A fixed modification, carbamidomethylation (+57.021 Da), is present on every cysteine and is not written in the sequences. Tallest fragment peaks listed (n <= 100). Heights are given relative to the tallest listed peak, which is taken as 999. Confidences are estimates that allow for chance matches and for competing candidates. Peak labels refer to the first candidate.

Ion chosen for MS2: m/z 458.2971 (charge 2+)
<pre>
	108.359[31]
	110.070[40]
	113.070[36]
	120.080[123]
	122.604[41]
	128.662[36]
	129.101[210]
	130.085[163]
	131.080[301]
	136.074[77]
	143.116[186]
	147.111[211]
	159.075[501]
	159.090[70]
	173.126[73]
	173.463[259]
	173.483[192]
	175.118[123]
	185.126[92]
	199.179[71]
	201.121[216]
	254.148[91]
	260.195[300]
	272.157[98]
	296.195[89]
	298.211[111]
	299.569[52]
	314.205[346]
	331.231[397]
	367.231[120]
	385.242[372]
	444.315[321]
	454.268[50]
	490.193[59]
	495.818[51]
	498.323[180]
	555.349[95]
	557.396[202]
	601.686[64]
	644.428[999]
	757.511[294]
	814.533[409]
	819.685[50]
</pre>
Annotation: y1-H2O (129.10); y1-NH3 (130.09); a2 (131.08); y1 (147.11); b2 (159.08); int LS-CO (173.13); int LA (185.13); int LS (201.12); b3-H2O (254.15); y2 (260.20); b3 (272.16); int LLA (298.21); y3-NH3 (314.21); y3 (331.23); int SLLA (385.24); y4 (444.32); y5 (557.40); y6 (644.43); y7 (757.51); y8 (814.53)
Top candidate: TGLSLLALK (99%)
Modified residues: none
Molecular formula: C42H78N10O12
Calculated mass: 914.5801 Da
Mass error: -0.5 ppm
Explained intensity: 73%
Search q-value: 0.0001
From protein: Epiplakin-like isoform X1 (ROHU_003981, A0A498NR83)
Residues: 848-856
Taxon: Labeo rohita
Stretches of unproven order: none

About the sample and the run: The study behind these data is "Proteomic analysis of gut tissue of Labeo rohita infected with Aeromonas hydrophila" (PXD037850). Sample origin: Labeo rohita. Experimental condition: material: intestine tissue; treatment: vehicle (PBS injection); time: 48 hours post infection. Enzyme: trypsin. Fragmentation by HCD; spectra measured on Orbitrap Fusion.